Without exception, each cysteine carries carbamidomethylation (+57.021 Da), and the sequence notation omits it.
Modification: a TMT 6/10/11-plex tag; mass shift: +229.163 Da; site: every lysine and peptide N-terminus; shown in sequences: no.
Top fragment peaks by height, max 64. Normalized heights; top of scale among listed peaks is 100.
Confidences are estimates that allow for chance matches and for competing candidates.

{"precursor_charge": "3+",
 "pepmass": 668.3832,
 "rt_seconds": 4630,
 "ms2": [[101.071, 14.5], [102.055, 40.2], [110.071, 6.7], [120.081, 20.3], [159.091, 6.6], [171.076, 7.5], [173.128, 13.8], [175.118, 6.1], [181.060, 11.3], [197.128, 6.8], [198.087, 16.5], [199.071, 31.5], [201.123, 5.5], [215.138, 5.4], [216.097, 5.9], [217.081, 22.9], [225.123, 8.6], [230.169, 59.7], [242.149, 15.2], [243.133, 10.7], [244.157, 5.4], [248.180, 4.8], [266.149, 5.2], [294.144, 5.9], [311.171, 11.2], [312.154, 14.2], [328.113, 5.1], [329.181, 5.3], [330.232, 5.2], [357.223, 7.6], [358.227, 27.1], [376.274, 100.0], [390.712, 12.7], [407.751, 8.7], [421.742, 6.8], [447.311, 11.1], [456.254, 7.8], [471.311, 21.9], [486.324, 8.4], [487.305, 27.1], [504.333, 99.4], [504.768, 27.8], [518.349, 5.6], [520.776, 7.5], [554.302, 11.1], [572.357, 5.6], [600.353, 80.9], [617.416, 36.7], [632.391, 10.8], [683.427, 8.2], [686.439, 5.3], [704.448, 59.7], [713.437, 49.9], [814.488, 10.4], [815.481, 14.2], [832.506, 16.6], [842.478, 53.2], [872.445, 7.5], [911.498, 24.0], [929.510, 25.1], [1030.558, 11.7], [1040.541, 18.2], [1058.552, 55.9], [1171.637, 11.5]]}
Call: QLELESELQSLQK
Confidence: 99%
Calculated mass: 2002.1352 Da | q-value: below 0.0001 | Protein: Kinesin-like protein KIF15 (Kif15, Q6P9L6) | Location: 613-625 | Species: Mus musculus | Neutral mass: 2002.128 Da | Residues whose order the peaks leave open: none
Peak identities: 376.274 [y1], 504.333 [y2], 617.416 [y3], 704.448 [y4], 832.506 [y5], 358.227 [b1], 471.311 [b2], 600.353 [b3], 713.437 [b4], 842.478 [b5], 929.510 [b6], 1058.552 [b7], 1171.637 [b8], 486.324 [y2-H2O], 487.305 [y2-NH3], 244.157 [y2-NH3++], 686.439 [y4-H2O], 814.488 [y5-H2O], 815.481 [y5-NH3], 407.751 [y5-H2O++], 911.498 [b6-H2O], 1040.541 [b7-H2O], 330.232 [a1], 572.357 [a3], 1030.558 [a7], 173.128 [SL-CO internal], 198.087 [QS-H2O internal], 199.071 [ES-H2O internal], 201.123 [SL internal], 215.138 [LE-CO internal], 216.097 [QS internal], 217.081 [ES internal], 225.123 [LE-H2O internal], 242.149 [LQ internal], 243.133 [LE internal], 311.171 [LQS-H2O internal], 329.181 [LQS internal], 101.071 [immonium Q], 102.055 [immonium E], 230.169 [tag ion]

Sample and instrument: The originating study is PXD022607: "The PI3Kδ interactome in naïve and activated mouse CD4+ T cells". Organism of origin: Mus musculus. Digested with trypsin. For these measurements the instrument was Q Exactive Plus and fragmentation was done by HCD.